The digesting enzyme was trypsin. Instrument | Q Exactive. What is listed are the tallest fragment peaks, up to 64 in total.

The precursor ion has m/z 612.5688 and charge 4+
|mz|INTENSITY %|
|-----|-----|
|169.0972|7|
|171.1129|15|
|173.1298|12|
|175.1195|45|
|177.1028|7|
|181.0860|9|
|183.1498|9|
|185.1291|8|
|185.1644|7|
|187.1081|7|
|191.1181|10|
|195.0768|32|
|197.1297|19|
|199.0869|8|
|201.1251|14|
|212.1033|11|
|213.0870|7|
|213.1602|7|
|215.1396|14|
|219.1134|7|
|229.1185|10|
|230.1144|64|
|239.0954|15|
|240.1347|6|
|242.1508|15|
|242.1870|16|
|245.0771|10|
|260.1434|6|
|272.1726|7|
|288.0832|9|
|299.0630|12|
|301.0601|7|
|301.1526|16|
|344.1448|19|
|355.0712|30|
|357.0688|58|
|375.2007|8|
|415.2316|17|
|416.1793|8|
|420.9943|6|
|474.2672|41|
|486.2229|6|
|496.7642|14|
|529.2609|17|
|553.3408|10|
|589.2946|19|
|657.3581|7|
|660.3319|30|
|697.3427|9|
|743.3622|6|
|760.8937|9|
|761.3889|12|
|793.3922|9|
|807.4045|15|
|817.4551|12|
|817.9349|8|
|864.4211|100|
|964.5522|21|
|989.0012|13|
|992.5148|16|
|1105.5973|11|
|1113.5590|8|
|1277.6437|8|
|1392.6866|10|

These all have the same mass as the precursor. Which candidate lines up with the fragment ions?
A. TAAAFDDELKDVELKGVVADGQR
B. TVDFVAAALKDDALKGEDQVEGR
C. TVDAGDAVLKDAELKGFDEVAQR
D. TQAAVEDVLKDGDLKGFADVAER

It's D: TQAAVEDVLKDGDLKGFADVAER. Matches (b and y ions) = 1 for A, 2 for B, 3 for C and 16 for D.

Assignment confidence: 99%
Labelled peaks: 864.4211 (y8); 230.1144 (b2); 175.1195 (y1); 474.2672 (y4); 660.3319 (y6); 344.1448 (int VED); 589.2946 (y5); 992.5148 (y9); 301.1526 (b3); 242.1870 (int LK); 171.1129 (int AV); 807.4045 (y7); 242.1508 (int AAV); 496.7642 (y9++); 201.1251 (int VE-CO); 989.0012 (y18++); 761.3889 (y14++ iso1); 212.1033 (b2-H2O); 1105.5973 (y10); 229.1185 (int VE); 245.0771 (int ED); 191.1181 (int FA-CO); 1392.6866 (y13); 760.8937 (y14++); 288.0832 (int DGD); 1277.6437 (y12); 375.2007 (y3); 416.1793 (int KDGD); 213.0870 (b2-NH3); 213.1602 (int VL); 185.1644 (int VL-CO); 219.1134 (int FA)